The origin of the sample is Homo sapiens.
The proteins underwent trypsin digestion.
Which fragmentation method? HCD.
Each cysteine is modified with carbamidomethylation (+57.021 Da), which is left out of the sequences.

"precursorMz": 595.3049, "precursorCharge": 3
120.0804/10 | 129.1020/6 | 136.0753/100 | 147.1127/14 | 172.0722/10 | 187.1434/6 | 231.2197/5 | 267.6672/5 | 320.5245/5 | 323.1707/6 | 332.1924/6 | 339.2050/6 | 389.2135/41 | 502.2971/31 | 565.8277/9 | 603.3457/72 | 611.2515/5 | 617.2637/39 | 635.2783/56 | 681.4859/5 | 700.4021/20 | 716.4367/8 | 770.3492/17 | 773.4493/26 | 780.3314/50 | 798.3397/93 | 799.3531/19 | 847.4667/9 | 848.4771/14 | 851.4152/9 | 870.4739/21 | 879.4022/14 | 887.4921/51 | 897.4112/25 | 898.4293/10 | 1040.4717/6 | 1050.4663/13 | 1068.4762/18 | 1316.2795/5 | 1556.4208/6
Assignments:
- y1 +K, 147.1127
- y3 +GQ, 332.1924
- y4 +G, 389.2135
- y5 +L, 502.2971
- y6 +T, 603.3457
- y7 +L, 716.4367
- y8 +G, 773.4493
- y9 +N, 887.4921
- b5, 635.2783
- b6 +Y, 798.3397
- b7 +V, 897.4112
- b9 +NG, 1068.4762
- y1-H2O, 129.1020
- y9-NH3, 870.4739
- b5-H2O, 617.2637
- b6-H2O, 780.3314
- b7-H2O, 879.4022
- b9-H2O, 1050.4663
- a6, 770.3492
- a9, 1040.4717
- int NG, 172.0722
- imm(F), 120.0804
- imm(Y), 136.0753
Best match: [Acetyl]-DRSSFYVNGLTLGGQK
Chance of being right: 0.99
Modified residues: acetylation on the N-terminus
Elemental formula: C78H122N22O26
Error: +1.6 ppm
Explained intensity: 83%
Cleavages seen: 10 of 15
Source protein: Profilin-1 (PFN1, P07737)
Location: 55-70
Order not fixed by the main ion series: D1-F5, G14-Q15